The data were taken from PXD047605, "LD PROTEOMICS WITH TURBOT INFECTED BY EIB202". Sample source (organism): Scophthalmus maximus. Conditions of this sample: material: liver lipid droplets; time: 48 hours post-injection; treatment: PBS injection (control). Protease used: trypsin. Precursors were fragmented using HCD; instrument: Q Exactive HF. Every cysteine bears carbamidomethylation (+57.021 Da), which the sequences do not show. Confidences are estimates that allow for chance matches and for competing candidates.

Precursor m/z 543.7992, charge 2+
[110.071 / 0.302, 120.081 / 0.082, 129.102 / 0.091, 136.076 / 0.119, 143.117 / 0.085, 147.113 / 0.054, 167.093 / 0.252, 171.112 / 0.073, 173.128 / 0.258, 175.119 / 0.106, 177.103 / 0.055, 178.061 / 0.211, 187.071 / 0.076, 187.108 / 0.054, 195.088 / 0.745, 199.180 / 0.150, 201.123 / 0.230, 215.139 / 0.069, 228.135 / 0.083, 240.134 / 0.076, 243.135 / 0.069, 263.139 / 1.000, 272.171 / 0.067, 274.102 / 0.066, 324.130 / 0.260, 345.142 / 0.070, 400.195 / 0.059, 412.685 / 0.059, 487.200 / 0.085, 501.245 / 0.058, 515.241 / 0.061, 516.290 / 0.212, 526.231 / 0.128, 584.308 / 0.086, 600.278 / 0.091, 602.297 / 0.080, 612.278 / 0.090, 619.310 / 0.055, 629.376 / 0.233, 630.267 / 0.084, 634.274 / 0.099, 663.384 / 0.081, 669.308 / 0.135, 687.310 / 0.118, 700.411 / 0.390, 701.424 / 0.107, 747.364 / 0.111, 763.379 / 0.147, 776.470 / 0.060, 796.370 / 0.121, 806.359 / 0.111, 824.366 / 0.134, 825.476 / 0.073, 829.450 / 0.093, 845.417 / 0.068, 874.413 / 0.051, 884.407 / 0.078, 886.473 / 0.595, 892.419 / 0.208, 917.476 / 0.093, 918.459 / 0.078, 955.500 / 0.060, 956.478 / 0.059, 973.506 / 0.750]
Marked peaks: 173.128 [a(2)], 175.119 [y(1)], 201.123 [b(2)], 240.134 [b(3)-18], 274.102 [SGE internal], 345.142 [SGEA internal], 516.290 [y(4)], 629.376 [y(5)], 700.411 [y(6)], 829.450 [y(7)], 886.473 [y(8)], 955.500 [y(9)-18], 956.478 [y(9)-17], 973.506 [y(9)]
Leading candidate: ISGEALNNIR [very strong]
Modified residues: none
Monoisotopic mass: 1085.5829 Da
Mass error: +0.9 ppm
Share of listed intensity explained: 32%
Backbone bonds with an ion: 7 of 9
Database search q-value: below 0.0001
Observed mass: 1085.584 Da